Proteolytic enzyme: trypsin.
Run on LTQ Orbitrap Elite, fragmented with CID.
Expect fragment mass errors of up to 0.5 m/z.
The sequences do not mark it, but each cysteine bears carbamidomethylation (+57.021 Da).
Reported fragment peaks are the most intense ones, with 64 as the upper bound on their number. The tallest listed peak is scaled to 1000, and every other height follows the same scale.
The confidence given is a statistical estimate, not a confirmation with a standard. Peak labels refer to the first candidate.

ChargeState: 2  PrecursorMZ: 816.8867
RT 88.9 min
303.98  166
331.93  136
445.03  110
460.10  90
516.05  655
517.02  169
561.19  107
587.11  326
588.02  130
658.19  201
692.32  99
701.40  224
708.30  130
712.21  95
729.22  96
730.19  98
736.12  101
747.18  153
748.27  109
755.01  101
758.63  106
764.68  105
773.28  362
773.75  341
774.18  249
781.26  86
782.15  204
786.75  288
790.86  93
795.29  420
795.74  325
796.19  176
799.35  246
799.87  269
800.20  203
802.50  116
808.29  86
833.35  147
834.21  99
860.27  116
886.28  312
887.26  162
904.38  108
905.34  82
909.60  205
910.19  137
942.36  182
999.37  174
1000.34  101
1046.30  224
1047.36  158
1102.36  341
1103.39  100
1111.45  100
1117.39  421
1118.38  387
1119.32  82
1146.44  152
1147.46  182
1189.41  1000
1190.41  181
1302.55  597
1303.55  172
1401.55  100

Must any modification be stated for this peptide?
None.

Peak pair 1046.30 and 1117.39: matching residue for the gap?
A residue mass of 71.04, that of alanine (A), matches the observed gap of 71.09.

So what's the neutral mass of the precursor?
1631.759 Da, from (m/z − 1.00728) × 2.

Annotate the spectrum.
y4 (516.05) | b10 (1117.39) | y7 (773.28) | y5 (587.11) | y8 (886.28) | b9 (1046.30) | y6 (658.19) | y9 (999.37) | y4 isotope (517.02) | y2 (303.98) | y8 isotope (887.26) | b9 isotope (1047.36) | b6 (747.18) | y10 (1146.44) | y5 isotope (588.02) | b7 (860.27) | y9 isotope (1000.34) | b6-18 (729.22)

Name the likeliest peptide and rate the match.
EDLEFILDAAPDER - 99%